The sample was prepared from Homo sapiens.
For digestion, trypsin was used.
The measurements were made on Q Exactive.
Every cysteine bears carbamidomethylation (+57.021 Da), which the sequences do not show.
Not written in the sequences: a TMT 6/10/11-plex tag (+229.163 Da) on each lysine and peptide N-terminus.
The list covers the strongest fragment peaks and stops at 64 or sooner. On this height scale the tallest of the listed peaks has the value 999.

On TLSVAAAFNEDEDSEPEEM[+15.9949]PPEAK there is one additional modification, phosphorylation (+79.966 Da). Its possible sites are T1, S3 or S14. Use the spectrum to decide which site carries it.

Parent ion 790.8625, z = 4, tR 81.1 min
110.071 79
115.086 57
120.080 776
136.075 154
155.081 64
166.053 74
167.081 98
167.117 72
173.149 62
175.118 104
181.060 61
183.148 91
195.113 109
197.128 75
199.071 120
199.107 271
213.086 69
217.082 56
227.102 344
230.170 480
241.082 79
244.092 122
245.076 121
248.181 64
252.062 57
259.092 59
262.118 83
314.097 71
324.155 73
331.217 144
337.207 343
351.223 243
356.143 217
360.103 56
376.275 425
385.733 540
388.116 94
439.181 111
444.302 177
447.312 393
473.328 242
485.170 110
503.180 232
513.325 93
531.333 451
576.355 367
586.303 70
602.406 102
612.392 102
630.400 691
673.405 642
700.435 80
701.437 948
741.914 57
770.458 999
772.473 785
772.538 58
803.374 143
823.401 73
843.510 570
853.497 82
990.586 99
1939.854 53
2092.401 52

The location is S14: TLSVAAAFNEDEDS[+79.9663]EPEEM[+15.9949]PPEAK. The ion evidence from b4 at 630.400, b5 at 701.437 and b6 at 772.473 matches a modified S14 and not a modification on S3. S14 accounts for b4 at 630.400, b5 at 701.437 and b6 at 772.473, which T1 cannot do.

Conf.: 99%
Peak annotations:
F immonium: 120.080
internal PP-CO: 167.117
internal PP: 195.113
internal EP-CO: 199.107
internal ED-CO: 217.082
internal EP: 227.102
intact tag: 230.170
internal EE-H2O: 241.082
internal NE: 244.092
internal ED: 245.076
internal EE: 259.092
internal FN: 262.118
internal PPE: 324.155
b1: 331.217
y4^2: 337.207
internal EPE: 356.143
internal DED: 360.103
y1: 376.275
y5^2: 385.733
b2: 444.302
y2: 447.312
internal PEEM[+15.9949]: 503.180
b3-H2O: 513.325
b3: 531.333
y3: 576.355
a4: 602.406
b4-H2O: 612.392
b4: 630.400
y4: 673.405
b5: 701.437
y5: 770.458
b6: 772.473
b7: 843.510
y6-CH4SO: 853.497
b8: 990.586